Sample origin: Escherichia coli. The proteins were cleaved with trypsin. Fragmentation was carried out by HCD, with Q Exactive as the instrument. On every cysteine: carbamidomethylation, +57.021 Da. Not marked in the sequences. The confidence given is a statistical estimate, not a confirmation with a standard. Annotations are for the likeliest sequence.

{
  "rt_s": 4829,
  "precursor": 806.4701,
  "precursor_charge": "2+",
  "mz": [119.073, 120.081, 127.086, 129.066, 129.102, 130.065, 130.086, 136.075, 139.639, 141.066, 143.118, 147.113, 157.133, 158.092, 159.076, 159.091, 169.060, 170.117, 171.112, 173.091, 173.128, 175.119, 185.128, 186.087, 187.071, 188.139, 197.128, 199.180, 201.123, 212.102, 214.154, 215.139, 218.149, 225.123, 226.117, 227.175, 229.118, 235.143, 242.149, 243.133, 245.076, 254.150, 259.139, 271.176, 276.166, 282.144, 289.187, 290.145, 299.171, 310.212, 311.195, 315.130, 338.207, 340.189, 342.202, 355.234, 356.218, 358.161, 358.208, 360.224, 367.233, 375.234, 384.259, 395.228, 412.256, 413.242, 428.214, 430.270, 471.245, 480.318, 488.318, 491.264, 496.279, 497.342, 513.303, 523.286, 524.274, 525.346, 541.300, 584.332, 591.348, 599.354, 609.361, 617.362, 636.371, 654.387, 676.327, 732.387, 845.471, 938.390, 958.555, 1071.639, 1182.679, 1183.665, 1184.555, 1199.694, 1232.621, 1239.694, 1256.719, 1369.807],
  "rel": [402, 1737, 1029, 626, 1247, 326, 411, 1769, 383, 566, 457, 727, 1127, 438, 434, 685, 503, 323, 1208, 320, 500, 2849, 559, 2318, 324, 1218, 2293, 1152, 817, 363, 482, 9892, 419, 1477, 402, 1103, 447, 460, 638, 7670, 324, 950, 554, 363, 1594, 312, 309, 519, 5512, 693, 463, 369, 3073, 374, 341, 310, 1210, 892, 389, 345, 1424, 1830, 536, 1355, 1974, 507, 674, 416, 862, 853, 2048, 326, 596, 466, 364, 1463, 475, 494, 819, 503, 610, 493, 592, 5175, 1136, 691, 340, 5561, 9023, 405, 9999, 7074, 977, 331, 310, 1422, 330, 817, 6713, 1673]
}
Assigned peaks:
* 175.119 = y1
* 276.166 = y2
* 375.234 = y3
* 488.318 = y4
* 617.362 = y5
* 732.387 = y6
* 845.471 = y7
* 958.555 = y8
* 1071.639 = y9
* 1199.694 = y10
* 1256.719 = y11
* 1369.807 = y12
* 243.133 = b2
* 356.218 = b3
* 413.242 = b4
* 541.300 = b5
* 654.387 = b6
* 158.092 = y1-NH3
* 259.139 = y2-NH3
* 358.208 = y3-NH3
* 599.354 = y5-H2O
* 1182.679 = y10-NH3
* 591.348 = y10-H2O++
* 1239.694 = y11-NH3
* 225.123 = b2-H2O
* 338.207 = b3-H2O
* 395.228 = b4-H2O
* 523.286 = b5-H2O
* 524.274 = b5-NH3
* 636.371 = b6-H2O
* 215.139 = a2
* 513.303 = a5
* 143.118 = int. LG-CO
* 171.112 = int. LG
* 173.128 = int. VT-CO
* 186.087 = int. GQ
* 199.180 = int. LL-CO
* 201.123 = int. VT
* 214.154 = int. QL-CO
* 227.175 = int. LL
* 229.118 = int. LD
* 242.149 = int. QL
* 245.076 = int. DE
* 299.171 = int. LGQ
* 342.202 = int. LLD
* 355.234 = int. QLL
* 358.161 = int. LDE
* 412.256 = int. LLGQ
* 471.245 = int. LLDE
Candidate sequences:
1) ELLGQLLLDEIVTR [99%]
PTMs: none
Theoretical neutral mass: 1610.9243 Da
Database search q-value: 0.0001
Species: Escherichia coli
Precursor neutral mass: 1610.926 Da
Order taken from the database: E1-L2